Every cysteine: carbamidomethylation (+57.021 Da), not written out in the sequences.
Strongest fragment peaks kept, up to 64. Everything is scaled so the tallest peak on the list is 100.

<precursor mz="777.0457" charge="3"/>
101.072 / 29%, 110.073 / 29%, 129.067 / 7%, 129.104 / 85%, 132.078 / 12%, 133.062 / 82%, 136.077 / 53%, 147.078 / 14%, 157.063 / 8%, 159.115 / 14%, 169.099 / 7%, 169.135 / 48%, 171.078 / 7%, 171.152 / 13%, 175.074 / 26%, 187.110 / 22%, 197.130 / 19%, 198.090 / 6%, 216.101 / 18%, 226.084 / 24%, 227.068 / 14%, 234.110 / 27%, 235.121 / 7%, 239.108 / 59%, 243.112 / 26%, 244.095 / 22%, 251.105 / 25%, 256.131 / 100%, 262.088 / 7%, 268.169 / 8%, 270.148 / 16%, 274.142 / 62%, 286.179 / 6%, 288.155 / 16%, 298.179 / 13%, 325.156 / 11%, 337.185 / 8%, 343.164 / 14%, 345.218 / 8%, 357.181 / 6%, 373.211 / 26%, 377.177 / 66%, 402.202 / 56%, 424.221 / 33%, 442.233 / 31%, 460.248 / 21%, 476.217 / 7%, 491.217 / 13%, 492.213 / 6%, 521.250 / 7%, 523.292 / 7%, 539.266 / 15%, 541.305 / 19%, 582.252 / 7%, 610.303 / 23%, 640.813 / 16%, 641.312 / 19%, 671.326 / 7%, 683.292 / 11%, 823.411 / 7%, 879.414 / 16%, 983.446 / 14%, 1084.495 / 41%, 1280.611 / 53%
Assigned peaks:
y1: 133.062
y2: 234.110
y4: 402.202
y5: 539.266
y6: 610.303
y8: 823.411
y9: 983.446
y10: 1084.495
y12: 1280.611
y12^2+: 640.813
b2: 175.074
b3: 274.142
b4: 373.211
b5: 460.248
y2-H2O: 216.101
y5-H2O: 521.250
b2-H2O: 157.063
b3-H2O: 256.131
b5-H2O: 442.233
b6-H2O: 541.305
a2: 147.078
a4: 345.218
int. SV-CO: 159.115
int. PA: 169.099
int. PV-CO: 169.135
int. SV: 187.110
int. PV: 197.130
int. HP: 235.121
int. TC: 262.088
int. SVV-H2O: 268.169
int. PAT: 270.148
int. SVV: 286.179
int. PVT: 298.179
int. PVTCNV: 671.326
Q immonium: 101.072
H immonium: 110.073
y12^2+ isotope: 641.312
Ranked matches:
* SSVVSVTSSSQPVTCNVAHPATN (confidence 99%)
Mods: only the fixed ones | Neutral mass: 2328.115 Da | Residues whose order the peaks leave open: V6-Q11, P12-V13, N16-V17, P20-A21

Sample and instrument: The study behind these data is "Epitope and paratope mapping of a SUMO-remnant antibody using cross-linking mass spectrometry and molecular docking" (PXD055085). Origin (species): Oryctolagus sp. 'Rabbit_OD'. The digestion used chymotrypsin.